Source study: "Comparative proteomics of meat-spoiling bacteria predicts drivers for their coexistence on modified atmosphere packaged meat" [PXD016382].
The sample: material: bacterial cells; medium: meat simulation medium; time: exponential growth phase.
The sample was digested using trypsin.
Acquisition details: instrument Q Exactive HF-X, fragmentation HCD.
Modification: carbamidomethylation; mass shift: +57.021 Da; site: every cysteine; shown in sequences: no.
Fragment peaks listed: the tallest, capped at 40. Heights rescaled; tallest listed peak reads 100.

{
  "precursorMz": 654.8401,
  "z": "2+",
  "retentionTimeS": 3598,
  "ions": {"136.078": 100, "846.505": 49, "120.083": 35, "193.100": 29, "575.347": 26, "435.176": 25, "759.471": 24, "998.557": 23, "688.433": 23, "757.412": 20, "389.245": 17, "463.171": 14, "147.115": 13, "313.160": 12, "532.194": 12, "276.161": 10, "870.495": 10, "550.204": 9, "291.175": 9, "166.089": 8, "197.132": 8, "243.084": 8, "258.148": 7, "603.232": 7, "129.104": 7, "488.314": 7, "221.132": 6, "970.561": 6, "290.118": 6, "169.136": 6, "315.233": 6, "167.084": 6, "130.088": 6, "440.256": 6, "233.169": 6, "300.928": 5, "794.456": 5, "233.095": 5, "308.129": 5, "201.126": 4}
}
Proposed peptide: [Gln->pyro-Glu]-QMGYSALSVLEK, high
Modified residues: cyclisation to pyroglutamate on the N-terminus; Chemical formula: C58H93N13O19S; Monoisotopic mass: 1307.6431 Da; Matched intensity: 64%; Backbone bonds with an ion: 9 of 11; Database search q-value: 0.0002; Source protein: Beta-ketoacyl-[acyl-carrier-protein] synthase III (fabH, A0A1D2KCR8); Taxon: Brochothrix thermosphacta; Neutral mass: 1307.666 Da; Order not fixed by the main ion series: Q1-M2, G3-Y4
Identified fragments: 129.104 (y1-H2O); 130.088 (y1-NH3); 136.078 (Y immonium); 147.115 (y1); 201.126 (internal LS); 243.084 (b2); 258.148 (y2-H2O); 276.161 (y2); 290.118 (internal GYS-H2O); 308.129 (internal GYS); 389.245 (y3); 435.176 (a4); 463.171 (b4); 488.314 (y4); 532.194 (b5-H2O); 550.204 (b5); 575.347 (y5); 603.232 (b6-H2O); 688.433 (y6); 759.471 (y7); 846.505 (y8)